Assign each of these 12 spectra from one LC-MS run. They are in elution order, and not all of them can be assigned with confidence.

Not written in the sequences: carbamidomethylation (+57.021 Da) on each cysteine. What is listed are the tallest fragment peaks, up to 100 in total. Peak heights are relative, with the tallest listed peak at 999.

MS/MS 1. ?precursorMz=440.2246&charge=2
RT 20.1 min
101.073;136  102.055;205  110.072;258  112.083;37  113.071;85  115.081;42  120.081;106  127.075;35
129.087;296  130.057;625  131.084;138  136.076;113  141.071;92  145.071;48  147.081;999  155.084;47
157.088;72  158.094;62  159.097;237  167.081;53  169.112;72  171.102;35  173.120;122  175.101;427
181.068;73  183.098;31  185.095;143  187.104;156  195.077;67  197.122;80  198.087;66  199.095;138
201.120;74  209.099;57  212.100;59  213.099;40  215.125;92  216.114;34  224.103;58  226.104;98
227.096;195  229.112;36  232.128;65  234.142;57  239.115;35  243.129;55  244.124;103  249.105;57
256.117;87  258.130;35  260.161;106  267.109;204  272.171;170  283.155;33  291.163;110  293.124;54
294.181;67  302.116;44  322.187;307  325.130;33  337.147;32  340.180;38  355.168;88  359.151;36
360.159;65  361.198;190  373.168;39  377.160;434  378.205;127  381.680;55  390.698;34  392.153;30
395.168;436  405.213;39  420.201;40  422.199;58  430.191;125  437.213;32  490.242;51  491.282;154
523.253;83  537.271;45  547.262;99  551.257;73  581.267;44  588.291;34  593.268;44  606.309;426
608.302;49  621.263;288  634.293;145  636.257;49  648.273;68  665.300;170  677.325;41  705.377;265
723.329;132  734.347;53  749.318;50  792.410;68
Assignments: 234.142: y2 | 291.163: y3 | 491.282: y5 | 606.309: y6 | 705.377: y7 | 792.410: y8
Peptide matches: {"SSVDLSGSK": 0.90}
Modifications: none

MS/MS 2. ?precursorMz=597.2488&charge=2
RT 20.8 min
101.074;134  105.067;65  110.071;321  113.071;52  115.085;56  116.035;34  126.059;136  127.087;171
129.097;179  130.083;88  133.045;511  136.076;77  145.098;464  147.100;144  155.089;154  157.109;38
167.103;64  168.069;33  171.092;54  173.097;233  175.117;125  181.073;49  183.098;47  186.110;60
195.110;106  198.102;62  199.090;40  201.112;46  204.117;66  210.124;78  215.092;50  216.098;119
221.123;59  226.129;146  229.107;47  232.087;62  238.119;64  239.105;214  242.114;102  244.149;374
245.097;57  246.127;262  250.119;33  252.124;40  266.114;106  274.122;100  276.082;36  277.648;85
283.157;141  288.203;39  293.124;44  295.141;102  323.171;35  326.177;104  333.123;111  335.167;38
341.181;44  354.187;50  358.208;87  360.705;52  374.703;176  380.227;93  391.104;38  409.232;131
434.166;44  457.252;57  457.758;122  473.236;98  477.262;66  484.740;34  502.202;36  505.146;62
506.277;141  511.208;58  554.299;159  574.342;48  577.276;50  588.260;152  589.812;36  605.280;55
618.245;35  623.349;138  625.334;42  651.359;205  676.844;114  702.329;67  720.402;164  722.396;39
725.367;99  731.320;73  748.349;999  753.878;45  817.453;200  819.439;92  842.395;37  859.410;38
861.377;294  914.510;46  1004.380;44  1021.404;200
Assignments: 145.098: a2 | 333.123: b3 | 341.181: y3-NH3 | 358.208: y3 | 473.236: y4 | 502.202: y8-H2O 2+ | 511.208: y8 2+ | 588.260: y5 | 861.377: y7 | 1004.380: y8-NH3 | 1021.404: y8
Peptide matches: {"TACLCDDNPK": 0.70}

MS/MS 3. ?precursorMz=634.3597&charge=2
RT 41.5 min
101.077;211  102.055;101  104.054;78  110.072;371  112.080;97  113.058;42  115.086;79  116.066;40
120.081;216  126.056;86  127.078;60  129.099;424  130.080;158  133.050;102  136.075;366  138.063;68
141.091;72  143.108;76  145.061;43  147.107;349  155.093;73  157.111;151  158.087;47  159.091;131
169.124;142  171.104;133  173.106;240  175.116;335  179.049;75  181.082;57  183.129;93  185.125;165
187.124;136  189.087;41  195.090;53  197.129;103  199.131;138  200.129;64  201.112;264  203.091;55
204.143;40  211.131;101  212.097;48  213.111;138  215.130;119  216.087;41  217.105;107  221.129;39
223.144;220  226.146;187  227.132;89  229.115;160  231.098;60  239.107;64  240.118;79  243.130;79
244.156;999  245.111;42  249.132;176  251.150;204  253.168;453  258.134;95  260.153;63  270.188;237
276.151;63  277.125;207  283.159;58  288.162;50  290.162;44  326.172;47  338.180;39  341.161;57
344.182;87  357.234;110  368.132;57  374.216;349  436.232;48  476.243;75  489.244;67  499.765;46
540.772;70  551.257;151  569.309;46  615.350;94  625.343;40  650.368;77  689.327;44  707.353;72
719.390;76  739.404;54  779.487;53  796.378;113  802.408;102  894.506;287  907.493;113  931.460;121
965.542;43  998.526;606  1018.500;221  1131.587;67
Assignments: 102.055: immonium E | 175.116: y1 | 253.168: b2-NH3 | 270.188: b2 | 374.216: y3 | 489.244: y4 | 499.765: y9 2+ | 569.309: y10-NH3 2+ | 625.343: p-H2O 2+ | 689.327: y6 | 779.487: b7 | 802.408: y7 | 894.506: b8 | 965.542: b9 | 998.526: y9
Peptide matches: {"LRPVLAEDAQR": 0.99}
Modifications: none

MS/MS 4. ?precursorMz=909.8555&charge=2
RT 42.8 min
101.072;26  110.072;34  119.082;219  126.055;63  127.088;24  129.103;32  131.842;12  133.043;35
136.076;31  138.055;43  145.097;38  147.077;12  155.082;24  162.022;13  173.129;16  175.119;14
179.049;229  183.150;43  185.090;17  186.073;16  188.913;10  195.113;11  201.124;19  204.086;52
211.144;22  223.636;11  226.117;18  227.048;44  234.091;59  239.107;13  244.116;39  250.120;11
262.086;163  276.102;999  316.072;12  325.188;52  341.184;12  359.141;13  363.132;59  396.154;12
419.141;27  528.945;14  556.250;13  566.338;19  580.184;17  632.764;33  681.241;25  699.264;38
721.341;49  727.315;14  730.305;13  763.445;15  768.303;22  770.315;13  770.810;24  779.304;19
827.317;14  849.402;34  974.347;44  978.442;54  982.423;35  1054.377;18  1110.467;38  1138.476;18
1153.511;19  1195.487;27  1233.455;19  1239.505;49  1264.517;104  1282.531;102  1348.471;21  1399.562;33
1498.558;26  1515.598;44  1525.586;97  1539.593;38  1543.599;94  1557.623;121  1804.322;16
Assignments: 101.072: immonium Q | 110.072: immonium H | 133.043: immonium C(cam) | 179.049: y1 | 183.150: PL-CO internal | 185.090: SP internal | 211.144: PL internal | 234.091: a2 | 262.086: b2 | 276.102: y2 | 325.188: PLN internal | 359.141: b3 | 363.132: y3 | 580.184: y5 | 721.341: PLNMQH internal | 770.315: y13-H2O 2+ | 770.810: y13-NH3 2+ | 779.304: y13 2+ | 974.347: y8 | 982.423: b8 | 1110.467: b9 | 1233.455: y10 | 1239.505: b10 | 1399.562: b11 | 1525.586: b13-H2O | 1539.593: y13-H2O | 1543.599: b13 | 1557.623: y13
Peptide matches: {"TCPLNMQHQECGSPC": 0.99}
Modifications: only the fixed ones

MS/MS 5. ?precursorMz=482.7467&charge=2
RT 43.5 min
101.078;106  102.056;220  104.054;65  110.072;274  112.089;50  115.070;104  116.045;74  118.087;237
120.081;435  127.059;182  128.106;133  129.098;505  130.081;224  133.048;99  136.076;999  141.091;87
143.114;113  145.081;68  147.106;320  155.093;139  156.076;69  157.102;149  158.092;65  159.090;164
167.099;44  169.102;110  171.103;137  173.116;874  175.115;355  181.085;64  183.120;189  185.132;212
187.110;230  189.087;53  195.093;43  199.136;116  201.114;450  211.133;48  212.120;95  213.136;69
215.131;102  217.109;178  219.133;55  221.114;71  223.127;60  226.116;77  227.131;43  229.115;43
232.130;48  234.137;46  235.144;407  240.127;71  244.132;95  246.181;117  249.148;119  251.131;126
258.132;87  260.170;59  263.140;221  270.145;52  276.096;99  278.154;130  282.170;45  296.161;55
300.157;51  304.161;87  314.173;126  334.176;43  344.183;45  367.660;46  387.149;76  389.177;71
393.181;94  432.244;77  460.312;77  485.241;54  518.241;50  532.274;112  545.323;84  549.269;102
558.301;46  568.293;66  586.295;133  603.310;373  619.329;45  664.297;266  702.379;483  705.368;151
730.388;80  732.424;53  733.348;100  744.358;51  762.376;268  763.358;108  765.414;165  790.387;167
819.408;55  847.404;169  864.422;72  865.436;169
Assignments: 102.056: immonium E | 112.089: immonium R-NH3 | 118.087: y1 | 120.081: immonium F | 232.130: y3 | 558.301: a5 | 586.295: b5 | 790.387: b7 | 819.408: a8 | 847.404: b8
Peptide matches: {"AREQTFGGV": 0.70}

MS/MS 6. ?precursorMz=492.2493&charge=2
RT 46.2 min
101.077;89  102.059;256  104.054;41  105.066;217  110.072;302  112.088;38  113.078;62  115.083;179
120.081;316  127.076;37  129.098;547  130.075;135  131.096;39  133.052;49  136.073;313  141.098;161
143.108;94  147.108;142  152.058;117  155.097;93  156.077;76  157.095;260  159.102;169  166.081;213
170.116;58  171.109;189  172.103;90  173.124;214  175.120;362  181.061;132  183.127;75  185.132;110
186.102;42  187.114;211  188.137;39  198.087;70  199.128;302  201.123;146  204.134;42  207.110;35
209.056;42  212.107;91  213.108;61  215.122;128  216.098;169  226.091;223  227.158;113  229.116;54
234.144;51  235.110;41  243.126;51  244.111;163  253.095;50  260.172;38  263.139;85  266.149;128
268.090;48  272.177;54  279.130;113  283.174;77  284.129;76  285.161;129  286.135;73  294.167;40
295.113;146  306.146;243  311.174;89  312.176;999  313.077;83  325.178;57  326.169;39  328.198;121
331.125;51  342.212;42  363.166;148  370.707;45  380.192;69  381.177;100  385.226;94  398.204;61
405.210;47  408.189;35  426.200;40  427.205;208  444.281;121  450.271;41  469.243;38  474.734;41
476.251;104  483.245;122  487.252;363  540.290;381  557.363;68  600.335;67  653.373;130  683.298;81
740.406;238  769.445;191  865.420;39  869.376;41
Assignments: 110.072: immonium H | 112.088: immonium R-NH3 | 175.120: y1 | 216.098: a2 | 294.167: y2-H2O | 312.176: y2 | 331.125: b3 | 370.707: y6 2+ | 426.200: b4-H2O | 427.205: y3 | 483.245: p-H2O 2+ | 540.290: y4 | 653.373: y5 | 740.406: y6
Peptide matches: {"ENSLLDHR": 0.99}
Modifications: none

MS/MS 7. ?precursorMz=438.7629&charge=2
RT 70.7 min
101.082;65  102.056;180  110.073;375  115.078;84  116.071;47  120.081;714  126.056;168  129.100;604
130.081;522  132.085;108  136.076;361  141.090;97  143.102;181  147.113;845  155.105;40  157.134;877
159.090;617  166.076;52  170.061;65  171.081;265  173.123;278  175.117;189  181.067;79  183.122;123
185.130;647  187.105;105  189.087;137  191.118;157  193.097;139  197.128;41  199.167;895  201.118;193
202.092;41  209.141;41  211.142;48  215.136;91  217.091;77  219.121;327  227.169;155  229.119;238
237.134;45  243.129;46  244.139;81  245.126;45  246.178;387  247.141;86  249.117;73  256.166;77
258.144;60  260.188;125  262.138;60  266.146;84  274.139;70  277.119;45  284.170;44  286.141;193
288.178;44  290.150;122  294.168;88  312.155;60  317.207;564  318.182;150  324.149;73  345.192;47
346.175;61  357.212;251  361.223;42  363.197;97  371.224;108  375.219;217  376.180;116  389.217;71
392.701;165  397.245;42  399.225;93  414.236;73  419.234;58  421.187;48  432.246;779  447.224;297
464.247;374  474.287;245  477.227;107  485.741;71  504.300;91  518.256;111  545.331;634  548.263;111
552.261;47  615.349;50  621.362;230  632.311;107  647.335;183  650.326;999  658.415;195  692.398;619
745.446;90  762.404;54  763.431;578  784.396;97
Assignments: 102.056: immonium E | 120.081: immonium F | 147.113: y1 | 157.134: a2 | 185.130: b2 | 246.178: y2 | 256.166: b3 | 290.150: AAF internal | 318.182: AFV internal | 357.212: y3-H2O | 375.219: y3 | 389.217: AAFV internal | 447.224: AFVE internal | 474.287: y4 | 621.362: y5 | 692.398: y6 | 763.431: y7
Peptide matches: {"LAAFVEVK": 0.99}
Modifications: none

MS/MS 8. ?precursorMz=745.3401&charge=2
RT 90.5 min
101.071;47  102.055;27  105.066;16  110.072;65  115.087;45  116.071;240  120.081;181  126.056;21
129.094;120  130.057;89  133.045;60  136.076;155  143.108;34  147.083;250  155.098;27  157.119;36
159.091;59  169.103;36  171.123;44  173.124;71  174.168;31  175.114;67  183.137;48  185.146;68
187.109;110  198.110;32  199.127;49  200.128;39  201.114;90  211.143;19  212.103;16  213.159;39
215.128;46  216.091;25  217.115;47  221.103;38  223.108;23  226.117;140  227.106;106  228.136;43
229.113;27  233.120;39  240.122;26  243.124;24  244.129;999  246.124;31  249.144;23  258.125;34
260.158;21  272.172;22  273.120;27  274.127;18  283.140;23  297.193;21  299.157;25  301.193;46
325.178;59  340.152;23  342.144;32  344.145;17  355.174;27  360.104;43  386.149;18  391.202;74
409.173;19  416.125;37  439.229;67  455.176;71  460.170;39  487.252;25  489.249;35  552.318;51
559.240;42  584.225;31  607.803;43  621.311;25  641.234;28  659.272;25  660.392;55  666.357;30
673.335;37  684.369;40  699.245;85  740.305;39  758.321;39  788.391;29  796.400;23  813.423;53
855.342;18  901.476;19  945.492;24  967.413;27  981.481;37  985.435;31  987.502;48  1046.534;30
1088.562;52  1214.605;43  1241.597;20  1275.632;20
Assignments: 101.071: immonium Q | 102.055: a1 | 120.081: immonium F | 226.117: y2-H2O | 227.106: y2-NH3 | 244.129: y2 | 386.149: CPQ internal | 391.202: y3 | 416.125: b4-H2O | 439.229: PQVN internal | 489.249: NINF internal | 552.318: PQVNI internal | 641.234: b6-H2O | 666.357: PQVNIN internal | 740.305: b7-H2O | 758.321: b7 | 855.342: b8-NH3 | 967.413: b9-H2O | 985.435: b9
Peptide matches: {"EGSCPQVNINFPQ": 0.60}

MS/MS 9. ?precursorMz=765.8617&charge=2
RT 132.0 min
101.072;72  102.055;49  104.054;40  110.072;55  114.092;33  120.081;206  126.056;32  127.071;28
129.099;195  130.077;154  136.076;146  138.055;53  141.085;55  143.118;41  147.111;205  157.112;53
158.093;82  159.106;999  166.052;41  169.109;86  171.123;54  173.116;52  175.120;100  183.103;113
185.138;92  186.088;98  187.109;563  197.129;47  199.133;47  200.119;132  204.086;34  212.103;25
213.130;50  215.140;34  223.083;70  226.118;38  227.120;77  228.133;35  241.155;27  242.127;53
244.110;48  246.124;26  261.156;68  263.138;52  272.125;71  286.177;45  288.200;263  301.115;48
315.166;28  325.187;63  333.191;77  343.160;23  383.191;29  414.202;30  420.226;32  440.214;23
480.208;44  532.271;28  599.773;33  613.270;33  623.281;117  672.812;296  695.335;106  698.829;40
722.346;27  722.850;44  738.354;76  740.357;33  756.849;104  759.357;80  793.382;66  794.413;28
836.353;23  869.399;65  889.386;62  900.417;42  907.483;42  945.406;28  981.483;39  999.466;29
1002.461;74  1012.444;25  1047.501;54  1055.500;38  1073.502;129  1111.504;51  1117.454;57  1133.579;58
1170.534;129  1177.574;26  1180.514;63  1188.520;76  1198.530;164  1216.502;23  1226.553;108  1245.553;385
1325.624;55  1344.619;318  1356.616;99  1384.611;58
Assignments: 120.081: immonium F | 147.111: y1 | 187.109: b2 | 272.125: VGD internal | 286.177: b3 | 325.187: b4-H2O | 333.191: y2 | 343.160: VGDA internal | 420.226: y3 | 440.214: b5-H2O | 623.281: y11 2+ | 672.812: y12 2+ | 722.346: y13 2+ | 722.850: y13 2+ iso1 | 738.354: y6 | 756.849: p-H2O 2+ | 793.382: b8 | 889.386: y7 | 1002.461: y8 | 1055.500: y9-H2O | 1073.502: y9 | 1111.504: b11 | 1170.534: y10-H2O | 1180.514: b12-H2O | 1188.520: y10 | 1198.530: b12 | 1245.553: y11 | 1344.619: y12 | 1356.616: a13 | 1384.611: b13
Peptide matches: {"SVVGDALEFGNSWK plus a sodium ion in place of a proton (+21.982 Da), site not determined": 0.90}

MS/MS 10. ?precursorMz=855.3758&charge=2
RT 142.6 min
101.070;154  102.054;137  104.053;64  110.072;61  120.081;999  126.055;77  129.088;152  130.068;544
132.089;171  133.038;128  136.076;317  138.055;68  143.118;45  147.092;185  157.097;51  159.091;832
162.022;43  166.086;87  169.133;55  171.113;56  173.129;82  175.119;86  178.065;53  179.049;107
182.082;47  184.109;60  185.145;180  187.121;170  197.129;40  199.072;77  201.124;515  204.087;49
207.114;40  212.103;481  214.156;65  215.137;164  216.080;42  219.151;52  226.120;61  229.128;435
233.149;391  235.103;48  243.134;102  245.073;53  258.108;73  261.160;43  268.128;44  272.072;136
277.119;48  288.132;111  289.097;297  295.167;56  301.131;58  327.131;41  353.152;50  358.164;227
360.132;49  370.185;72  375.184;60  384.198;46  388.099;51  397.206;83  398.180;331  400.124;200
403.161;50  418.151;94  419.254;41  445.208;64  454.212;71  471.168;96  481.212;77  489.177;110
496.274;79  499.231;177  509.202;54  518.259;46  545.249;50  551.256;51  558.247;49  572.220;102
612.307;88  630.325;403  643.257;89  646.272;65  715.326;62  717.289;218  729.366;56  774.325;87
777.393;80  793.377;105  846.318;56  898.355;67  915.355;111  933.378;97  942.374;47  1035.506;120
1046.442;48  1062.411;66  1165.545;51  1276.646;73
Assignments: 101.070: immonium Q | 102.054: immonium E | 120.081: immonium F | 159.091: immonium W | 201.124: a2 | 215.137: y2-H2O | 233.149: y2 | 358.164: b3 | 360.132: CQA internal | 398.180: PNW internal | 403.161: IEC internal | 489.177: ECQA internal | 499.231: PNWT internal | 545.249: FPNW internal | 612.307: y5-H2O | 630.325: y5 | 717.289: b6 | 777.393: y6 | 846.318: b7 | 915.355: b8-H2O | 933.378: b8 | 1062.411: b9-H2O
Peptide matches: {"DIECQAESFPNWTL": 0.80}

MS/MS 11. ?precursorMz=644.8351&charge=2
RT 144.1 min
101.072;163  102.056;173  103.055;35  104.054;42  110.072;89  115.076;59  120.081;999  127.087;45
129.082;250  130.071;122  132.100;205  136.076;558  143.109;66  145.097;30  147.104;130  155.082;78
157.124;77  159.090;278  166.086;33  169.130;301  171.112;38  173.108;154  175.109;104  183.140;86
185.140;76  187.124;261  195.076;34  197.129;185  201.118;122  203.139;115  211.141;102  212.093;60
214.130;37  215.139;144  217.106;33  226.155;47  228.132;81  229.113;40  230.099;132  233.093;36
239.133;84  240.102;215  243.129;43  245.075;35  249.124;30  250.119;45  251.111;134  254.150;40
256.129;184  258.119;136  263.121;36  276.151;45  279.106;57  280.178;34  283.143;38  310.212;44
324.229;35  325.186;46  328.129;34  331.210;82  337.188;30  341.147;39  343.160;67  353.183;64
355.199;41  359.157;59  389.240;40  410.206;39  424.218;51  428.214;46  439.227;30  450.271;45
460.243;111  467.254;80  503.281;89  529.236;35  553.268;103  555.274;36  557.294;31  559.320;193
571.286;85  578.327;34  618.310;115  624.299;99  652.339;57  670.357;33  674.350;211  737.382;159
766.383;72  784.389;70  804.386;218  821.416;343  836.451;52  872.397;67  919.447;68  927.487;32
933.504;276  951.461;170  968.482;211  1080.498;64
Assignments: 102.056: immonium E | 132.100: y1 | 197.129: b2-H2O | 203.139: y2 | 215.139: b2 | 557.294: b5 | 872.397: b8
Peptide matches: {"TLDNLADELTAI": 0.55}

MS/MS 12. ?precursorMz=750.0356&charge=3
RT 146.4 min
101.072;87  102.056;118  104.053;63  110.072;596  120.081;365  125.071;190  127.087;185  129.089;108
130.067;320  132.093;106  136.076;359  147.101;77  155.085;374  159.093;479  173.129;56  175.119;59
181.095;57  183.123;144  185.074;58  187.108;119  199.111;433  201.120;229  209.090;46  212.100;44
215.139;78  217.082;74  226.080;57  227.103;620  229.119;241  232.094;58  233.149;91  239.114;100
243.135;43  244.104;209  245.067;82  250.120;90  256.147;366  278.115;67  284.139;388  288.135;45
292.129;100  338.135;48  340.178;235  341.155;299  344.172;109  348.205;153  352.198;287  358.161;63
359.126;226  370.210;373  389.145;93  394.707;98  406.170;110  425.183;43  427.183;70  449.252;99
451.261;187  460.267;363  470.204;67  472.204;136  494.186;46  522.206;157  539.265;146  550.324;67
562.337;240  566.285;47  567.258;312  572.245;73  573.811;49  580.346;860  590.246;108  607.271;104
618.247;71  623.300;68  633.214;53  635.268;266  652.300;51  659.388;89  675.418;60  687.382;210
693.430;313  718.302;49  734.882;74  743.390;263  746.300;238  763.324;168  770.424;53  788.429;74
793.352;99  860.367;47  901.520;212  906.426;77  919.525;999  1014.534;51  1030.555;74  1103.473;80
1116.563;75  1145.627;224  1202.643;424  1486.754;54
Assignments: 101.072: immonium Q | 102.056: immonium E | 110.072: immonium H | 136.076: immonium Y | 159.093: immonium W | 209.090: PE-H2O internal | 215.139: y2-H2O | 227.103: PE internal | 229.119: b2 | 233.149: y2 | 239.114: HT internal | 243.135: EL internal | 250.120: NY-CO internal | 256.147: PW-CO internal | 278.115: NY internal | 284.139: PW internal | 292.129: YQ internal | 348.205: PLH internal | 352.198: y3-H2O | 358.161: b3 | 370.210: y3 | 406.170: NYQ internal | 449.252: PLHT internal | 451.261: y8-H2O 2+ | 460.267: y8 2+ | 470.204: WGPE internal | 472.204: b4 | 550.324: PELPL internal | 562.337: y5-H2O | 566.285: PEPEL internal | 567.258: PWGPE internal | 580.346: y5 | 607.271: a5 | 618.247: b5-NH3 | 635.268: b5 | 675.418: y6-H2O | 687.382: PELPLH internal | 693.430: y6 | 743.390: y13 2+ | 746.300: b6-NH3 | 763.324: b6 | 901.520: y8-H2O | 919.525: y8 | 1030.555: y9-H2O | 1103.473: b9 | 1145.627: y10 | 1202.643: y11
Peptide matches: {"LDENYQPWGPEPELPLHTL": 0.99}
Modifications: none

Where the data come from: The sample derives from Homo sapiens. Saliva in urea buffer, reduced with TCEP, alkylated with IAA, SP3 bead cleanup, trypsin/Lys-C digestion; nanoAcquity BEH C18 nanoLC (160 min gradient) coupled to Q Exactive, data-dependent top-12, label-free. Cleaved with trypsin. Measurements were performed with Q Exactive as the instrument.